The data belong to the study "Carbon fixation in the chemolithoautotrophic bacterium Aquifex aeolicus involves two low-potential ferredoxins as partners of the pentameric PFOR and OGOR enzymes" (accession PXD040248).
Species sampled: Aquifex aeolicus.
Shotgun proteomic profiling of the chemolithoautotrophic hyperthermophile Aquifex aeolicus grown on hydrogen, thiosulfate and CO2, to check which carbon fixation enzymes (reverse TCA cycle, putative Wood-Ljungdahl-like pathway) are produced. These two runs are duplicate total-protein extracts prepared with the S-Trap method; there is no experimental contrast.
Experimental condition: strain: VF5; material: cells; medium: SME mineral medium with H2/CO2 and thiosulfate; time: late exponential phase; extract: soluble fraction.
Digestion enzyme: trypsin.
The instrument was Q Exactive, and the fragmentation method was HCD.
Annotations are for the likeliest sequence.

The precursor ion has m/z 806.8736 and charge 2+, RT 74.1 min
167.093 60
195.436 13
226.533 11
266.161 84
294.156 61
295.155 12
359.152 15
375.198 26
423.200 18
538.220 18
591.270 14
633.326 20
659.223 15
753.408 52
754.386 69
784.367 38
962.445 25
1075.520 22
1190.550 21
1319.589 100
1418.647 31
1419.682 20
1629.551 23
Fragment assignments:
167.09 → a1
266.16 → a2
294.16 → b2
375.20 → y3
423.20 → b3
538.22 → b4
591.27 → y5
962.45 → y8
1075.52 → y9
1190.55 → y10
1319.59 → y11
1418.65 → y12
Putative peptide: (cam)-HVEDIEIETDAER
Estimated probability: 0.45
Next best: H(cam)VEDIEIETDAER [0.40]
Too few site-determining ions to place the modification firmly.
Species: Aquifex aeolicus
Measured neutral mass: 1611.733 Da